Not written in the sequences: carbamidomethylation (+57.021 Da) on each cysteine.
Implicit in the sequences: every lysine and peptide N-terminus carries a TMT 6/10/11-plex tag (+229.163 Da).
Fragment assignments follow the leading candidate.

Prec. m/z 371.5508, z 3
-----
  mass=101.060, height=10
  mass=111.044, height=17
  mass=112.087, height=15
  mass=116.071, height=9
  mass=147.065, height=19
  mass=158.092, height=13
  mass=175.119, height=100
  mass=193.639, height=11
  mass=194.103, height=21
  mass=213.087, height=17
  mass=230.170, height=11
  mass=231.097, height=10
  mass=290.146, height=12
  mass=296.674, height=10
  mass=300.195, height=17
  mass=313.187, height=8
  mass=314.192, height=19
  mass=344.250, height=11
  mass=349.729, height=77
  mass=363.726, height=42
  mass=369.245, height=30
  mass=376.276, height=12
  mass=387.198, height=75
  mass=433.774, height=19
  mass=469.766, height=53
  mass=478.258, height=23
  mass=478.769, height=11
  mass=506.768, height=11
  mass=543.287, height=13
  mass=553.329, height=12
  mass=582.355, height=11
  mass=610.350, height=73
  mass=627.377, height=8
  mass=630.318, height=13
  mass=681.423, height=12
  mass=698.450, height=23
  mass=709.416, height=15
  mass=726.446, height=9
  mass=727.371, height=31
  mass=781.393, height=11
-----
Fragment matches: {"175.119": "y1 +R", "290.146": "y2 +D", "387.198": "y3 +P", "194.103": "y3++", "543.287": "y5 +GV", "630.318": "y6 +S", "727.371": "y7 +P", "193.639": "b1++ +R", "627.377": "b4 +PSG", "314.192": "b4++", "726.446": "b5 +V", "363.726": "b5++", "469.766": "b7++ +PD", "158.092": "y1-NH3", "553.329": "b3-NH3", "610.350": "b4-NH3", "709.416": "b5-NH3", "698.450": "a5", "213.087": "int PD", "112.087": "imm. R-NH3", "230.170": "whole tag"}
Potential peptides: {"RPSGVPDR": 0.99}
Modifications: only the fixed ones | Mass error: +0.4 ppm | Explained intensity: 64% | Bond coverage: 7 of 7 | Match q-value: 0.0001 | Order not fixed by the main ion series: none

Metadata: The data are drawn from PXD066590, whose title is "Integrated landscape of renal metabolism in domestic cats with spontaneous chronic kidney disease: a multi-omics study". Source species: Felis catus. Experimental condition: material: kidney medulla. Proteolytic enzyme: trypsin. MS/MS acquired on Orbitrap Fusion Lumos.